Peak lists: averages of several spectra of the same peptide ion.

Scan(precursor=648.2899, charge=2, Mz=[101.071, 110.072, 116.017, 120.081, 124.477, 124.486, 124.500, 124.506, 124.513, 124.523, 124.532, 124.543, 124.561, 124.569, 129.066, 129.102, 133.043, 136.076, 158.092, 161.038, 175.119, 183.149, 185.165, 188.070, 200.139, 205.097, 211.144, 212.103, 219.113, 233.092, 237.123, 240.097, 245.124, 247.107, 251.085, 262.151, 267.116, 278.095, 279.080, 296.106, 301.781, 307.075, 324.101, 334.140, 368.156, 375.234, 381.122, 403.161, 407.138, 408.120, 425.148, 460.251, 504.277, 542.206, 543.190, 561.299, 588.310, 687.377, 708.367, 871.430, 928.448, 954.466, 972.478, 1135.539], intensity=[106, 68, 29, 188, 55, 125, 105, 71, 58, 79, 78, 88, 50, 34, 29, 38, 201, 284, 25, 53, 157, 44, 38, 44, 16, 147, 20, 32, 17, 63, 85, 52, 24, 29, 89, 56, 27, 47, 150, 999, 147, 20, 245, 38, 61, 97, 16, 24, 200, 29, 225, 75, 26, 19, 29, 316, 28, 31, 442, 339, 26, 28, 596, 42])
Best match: C(cam)YTYFGELSR (99%)
Molecular formula: C58H82N14O18S | Theoretical neutral mass: 1294.5652 Da | Explained intensity: 68% | Bond coverage: 9 of 9 | Source protein: Tryptophan--tRNA ligase (trpS, P00954) | Residues: 97-106 | Protein's organism: Escherichia coli | Order not shown by the fragments: none
Annotation:
296.106: a2
972.478: y8
708.367: y6
871.430: y7
561.299: y5
136.076: imm Y
324.101: b2
425.148: b3
133.043: a1
407.138: b3-H2O
120.081: imm F
175.119: y1
205.097: internal-FG
375.234: y3
368.156: internal-YFG
262.151: y2
1135.539: y9
334.140: internal-FGE
954.466: y8-H2O
504.277: y4
158.092: y1-NH3
245.124: y2-NH3

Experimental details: Species sampled: Escherichia coli. Fragment ions were generated by HCD.